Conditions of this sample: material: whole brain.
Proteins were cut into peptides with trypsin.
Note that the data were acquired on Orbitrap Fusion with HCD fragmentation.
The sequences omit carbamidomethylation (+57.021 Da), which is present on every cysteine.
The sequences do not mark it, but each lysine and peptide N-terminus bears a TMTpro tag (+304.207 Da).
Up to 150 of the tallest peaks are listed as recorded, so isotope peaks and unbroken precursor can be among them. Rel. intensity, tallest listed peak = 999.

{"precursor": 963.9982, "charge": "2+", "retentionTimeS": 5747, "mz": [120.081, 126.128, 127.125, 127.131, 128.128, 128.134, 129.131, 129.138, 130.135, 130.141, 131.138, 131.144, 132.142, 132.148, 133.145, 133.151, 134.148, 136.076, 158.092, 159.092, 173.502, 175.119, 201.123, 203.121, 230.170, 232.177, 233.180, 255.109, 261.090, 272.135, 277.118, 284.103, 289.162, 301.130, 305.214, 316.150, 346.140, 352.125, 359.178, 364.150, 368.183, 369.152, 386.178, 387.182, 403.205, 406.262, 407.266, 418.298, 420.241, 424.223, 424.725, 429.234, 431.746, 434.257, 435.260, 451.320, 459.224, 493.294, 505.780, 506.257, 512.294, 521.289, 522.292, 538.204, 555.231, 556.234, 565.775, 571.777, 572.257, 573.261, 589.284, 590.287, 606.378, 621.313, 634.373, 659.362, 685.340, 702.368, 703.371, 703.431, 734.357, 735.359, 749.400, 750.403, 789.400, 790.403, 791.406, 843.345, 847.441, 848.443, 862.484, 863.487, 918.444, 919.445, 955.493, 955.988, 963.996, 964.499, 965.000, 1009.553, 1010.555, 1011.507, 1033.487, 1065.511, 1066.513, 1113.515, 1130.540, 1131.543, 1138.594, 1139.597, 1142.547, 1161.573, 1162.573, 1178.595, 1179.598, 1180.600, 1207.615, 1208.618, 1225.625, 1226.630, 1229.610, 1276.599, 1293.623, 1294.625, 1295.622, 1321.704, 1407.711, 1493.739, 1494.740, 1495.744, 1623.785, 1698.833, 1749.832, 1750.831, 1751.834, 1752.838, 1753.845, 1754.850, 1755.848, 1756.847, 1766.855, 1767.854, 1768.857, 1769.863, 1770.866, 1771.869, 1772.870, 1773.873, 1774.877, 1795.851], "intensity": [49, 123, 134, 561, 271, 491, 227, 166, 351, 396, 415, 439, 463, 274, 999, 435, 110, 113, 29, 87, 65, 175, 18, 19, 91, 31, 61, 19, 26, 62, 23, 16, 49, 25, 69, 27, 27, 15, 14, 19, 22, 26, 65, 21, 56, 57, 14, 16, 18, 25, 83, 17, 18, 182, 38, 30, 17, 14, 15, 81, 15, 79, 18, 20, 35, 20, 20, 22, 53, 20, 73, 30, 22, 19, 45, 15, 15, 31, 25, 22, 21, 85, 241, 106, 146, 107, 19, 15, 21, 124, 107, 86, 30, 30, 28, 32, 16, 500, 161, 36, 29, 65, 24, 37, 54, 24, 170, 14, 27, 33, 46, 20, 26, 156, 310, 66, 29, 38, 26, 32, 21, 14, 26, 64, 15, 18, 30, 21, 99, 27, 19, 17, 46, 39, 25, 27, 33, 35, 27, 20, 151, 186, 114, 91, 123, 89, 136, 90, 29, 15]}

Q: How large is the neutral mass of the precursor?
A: Neutral mass: 1925.982 Da; formula: (m/z − 1.00728) × 2.

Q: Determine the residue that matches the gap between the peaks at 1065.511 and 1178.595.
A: The step is 113.084; leucine or isoleucine (L/I) has residue mass 113.084 and matches it.

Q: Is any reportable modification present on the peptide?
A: No.

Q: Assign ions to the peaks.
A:
  175.119 y1
  289.162 y2
  403.205 y3
  589.284 y4
  702.368 y5
  789.400 y6
  918.444 y7
  1065.511 y8
  1178.595 y9
  1293.623 y10
  1493.739 y12
  434.257 b1
  521.289 b2
  634.373 b3
  749.400 b4
  862.484 b5
  1009.553 b6
  1138.594 b7
  1225.625 b8
  158.092 y1-NH3
  272.135 y2-NH3
  386.178 y3-NH3
  572.257 y4-NH3
  685.340 y5-NH3
  1161.573 y9-NH3
  1276.599 y10-NH3
  1207.615 b8-H2O
  406.262 a1
  493.294 a2
  606.378 a3
  955.493 prec-NH3^2+
  963.996 prec^2+
  316.150 internal SLD
  346.140 internal FES-H2O
  364.150 internal FES
  429.234 internal SLDL
  120.081 imm(F)
  159.092 imm(W)
  305.214 whole tag
  126.128 reporter
  127.125 reporter
  127.131 reporter
  128.128 reporter
  128.134 reporter
  129.131 reporter
  129.138 reporter
  130.135 reporter
  130.141 reporter
  131.138 reporter
  131.144 reporter
  132.142 reporter
  132.148 reporter
  133.145 reporter
  133.151 reporter
  134.148 reporter
  387.182 y3-NH3 isotope
  407.266 a1 isotope
  435.260 b1 isotope
  522.292 b2 isotope
  573.261 y4-NH3 isotope
  590.287 y4 isotope
  703.371 y5 isotope
  750.403 b4 isotope
  790.403 y6 isotope
  791.406 y6 2nd isotope
  863.487 b5 isotope
  919.445 y7 isotope
  955.988 prec-NH3^2+ isotope
  1010.555 b6 isotope
  1139.597 b7 isotope
  1162.573 y9-NH3 isotope
  1208.618 b8-H2O isotope
  1226.630 b8 isotope

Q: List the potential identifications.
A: ESLDLFESIWNNR
Estimated probability: 99%
Other candidates: n/a